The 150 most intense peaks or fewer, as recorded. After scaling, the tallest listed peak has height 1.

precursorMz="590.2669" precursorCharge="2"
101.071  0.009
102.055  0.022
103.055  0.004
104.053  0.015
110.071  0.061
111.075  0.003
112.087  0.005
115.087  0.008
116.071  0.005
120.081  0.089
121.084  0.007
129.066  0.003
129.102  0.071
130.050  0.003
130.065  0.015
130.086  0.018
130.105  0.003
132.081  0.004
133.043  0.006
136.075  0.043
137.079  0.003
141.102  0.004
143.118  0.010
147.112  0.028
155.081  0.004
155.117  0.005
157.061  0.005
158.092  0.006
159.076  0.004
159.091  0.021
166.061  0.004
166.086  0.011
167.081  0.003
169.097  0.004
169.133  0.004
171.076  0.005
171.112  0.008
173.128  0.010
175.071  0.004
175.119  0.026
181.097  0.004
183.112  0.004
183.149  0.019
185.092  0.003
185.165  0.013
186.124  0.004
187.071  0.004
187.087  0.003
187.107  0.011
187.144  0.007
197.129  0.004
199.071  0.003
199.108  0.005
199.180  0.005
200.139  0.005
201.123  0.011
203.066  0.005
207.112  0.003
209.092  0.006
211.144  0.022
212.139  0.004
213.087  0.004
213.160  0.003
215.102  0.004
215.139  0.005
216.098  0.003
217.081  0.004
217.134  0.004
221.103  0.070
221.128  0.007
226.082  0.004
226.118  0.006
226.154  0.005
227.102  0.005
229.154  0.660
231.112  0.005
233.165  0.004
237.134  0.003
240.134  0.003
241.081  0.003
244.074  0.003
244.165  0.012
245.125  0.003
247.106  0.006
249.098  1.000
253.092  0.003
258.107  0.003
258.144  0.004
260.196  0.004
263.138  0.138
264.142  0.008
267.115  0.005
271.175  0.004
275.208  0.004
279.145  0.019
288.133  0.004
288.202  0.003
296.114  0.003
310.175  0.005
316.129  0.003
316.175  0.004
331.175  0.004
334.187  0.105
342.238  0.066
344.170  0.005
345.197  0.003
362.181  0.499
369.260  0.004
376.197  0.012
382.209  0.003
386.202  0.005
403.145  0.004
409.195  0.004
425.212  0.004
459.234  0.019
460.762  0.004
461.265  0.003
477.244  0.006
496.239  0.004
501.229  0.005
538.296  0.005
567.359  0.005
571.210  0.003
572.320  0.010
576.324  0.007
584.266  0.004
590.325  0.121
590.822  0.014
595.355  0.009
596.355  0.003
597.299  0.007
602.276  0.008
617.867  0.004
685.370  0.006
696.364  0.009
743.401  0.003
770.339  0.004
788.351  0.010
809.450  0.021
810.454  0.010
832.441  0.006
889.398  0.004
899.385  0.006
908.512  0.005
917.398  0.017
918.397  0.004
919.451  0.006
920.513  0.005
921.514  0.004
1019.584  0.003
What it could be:
- KAADDTWEPF [toss-up]
Marked peaks: immonium E = 102.06 | immonium F = 120.08 | immonium F+i = 121.08 | immonium W = 159.09 | y1 = 166.09 | b2-NH3 = 183.11 | b2 = 200.14 | y2 = 263.14 | y2+i = 264.14 | b3 = 271.18 | b4 = 386.20 | b5 = 501.23 | b6-H2O = 584.27 | b6 = 602.28 | b7-H2O = 770.34 | b7 = 788.35 | b8-H2O = 899.39 | b8 = 917.40 | b8+i = 918.40

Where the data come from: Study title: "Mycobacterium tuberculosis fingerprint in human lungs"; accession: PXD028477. Species in the dataset: Homo sapiens and Mycobacterium tuberculosis H37Rv. Sample conditions: material: exhaled breath condensate; extract: total protein, trypsin digest. The proteins were cleaved with trypsin. The experiment used Q Exactive HF-X as its mass spectrometer.